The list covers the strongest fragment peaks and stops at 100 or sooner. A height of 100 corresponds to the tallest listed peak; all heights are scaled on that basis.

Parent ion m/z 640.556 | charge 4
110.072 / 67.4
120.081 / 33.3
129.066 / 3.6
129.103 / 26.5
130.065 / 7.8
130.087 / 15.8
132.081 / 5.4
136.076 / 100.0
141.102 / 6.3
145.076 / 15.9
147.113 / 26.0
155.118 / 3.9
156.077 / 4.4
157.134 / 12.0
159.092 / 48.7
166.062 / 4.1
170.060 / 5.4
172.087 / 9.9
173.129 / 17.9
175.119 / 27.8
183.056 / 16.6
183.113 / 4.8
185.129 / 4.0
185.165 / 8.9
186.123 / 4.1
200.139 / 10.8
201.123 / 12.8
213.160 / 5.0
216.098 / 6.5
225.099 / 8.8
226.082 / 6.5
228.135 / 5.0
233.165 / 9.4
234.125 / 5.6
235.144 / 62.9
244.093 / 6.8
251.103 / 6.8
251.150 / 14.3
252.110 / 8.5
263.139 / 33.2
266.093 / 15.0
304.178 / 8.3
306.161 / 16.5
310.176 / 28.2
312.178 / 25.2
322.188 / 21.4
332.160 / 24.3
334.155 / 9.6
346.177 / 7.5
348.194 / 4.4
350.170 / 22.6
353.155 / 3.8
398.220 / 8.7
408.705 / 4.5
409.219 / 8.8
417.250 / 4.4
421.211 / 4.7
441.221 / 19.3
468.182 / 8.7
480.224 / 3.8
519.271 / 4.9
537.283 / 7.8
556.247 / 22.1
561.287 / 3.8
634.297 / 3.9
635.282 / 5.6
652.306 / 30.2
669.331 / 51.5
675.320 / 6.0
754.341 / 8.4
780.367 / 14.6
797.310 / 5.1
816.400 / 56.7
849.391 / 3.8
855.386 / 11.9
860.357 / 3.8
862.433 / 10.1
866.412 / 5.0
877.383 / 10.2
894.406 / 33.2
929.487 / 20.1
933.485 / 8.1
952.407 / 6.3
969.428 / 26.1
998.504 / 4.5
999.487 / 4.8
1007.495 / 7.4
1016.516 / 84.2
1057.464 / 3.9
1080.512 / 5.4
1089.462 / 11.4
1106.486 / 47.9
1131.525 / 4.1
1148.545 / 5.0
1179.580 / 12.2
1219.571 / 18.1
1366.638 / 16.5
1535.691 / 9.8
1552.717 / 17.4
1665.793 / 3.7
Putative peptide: AIHSQDQNLWFLHNTNSNEYK (confident)
Modifications: none
Molecular formula: C113H163N33O36
Calculated monoisotopic mass: 2558.1938 Da
Cleavages seen: 16 of 20
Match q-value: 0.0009
Measured neutral mass: 2558.195 Da
Peaks accounted for: 147.113: y1, 310.176: y2, 754.341: y6, 855.386: y7, 969.428: y8, 1106.486: y9, 1219.571: y10, 1366.638: y11, 1552.717: y12, 1665.793: y13, 185.129: b2, 322.188: b3, 409.219: b4, 537.283: b5, 652.306: b6, 780.367: b7, 894.406: b8, 1007.495: b9, 129.103: y1-H2O, 130.087: y1-NH3, 421.211: y3-H2O, 952.407: y8-NH3, 1089.462: y9-NH3, 1535.691: y12-NH3, 304.178: b3-H2O, 519.271: b5-H2O, 634.297: b6-H2O, 635.282: b6-NH3, 877.383: b8-NH3, 157.134: a2, 866.412: a8, 200.139: internal-NL-CO, 216.098: internal-SQ, 225.099: internal-HS, 228.135: internal-NL, 244.093: internal-QD, 251.150: internal-IH, 252.110: internal-HN, 306.161: internal-WF-CO, 334.155: internal-WF, 353.155: internal-HSQ, 398.220: internal-FLH, 468.182: internal-HSQD, 110.072: H immonium, 120.081: F immonium, 136.076: Y immonium, 159.092: W immonium

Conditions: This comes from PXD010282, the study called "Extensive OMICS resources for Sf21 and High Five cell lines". The study covers Spodoptera frugiperda and Trichoplusia ni. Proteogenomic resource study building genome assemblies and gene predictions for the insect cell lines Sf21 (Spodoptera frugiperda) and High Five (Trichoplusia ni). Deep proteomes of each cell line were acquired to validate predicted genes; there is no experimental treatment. Sample conditions: strain: Sf21; material: cells; extract: tryptic peptides, high pH reversed-phase prefractionated; method: MaxQuant Andromeda peak list, HCD FTMS. Enzymatic digestion was performed using trypsin. Processing: isotope clusters collapsed and converted to charge 1; other peaks left as measured.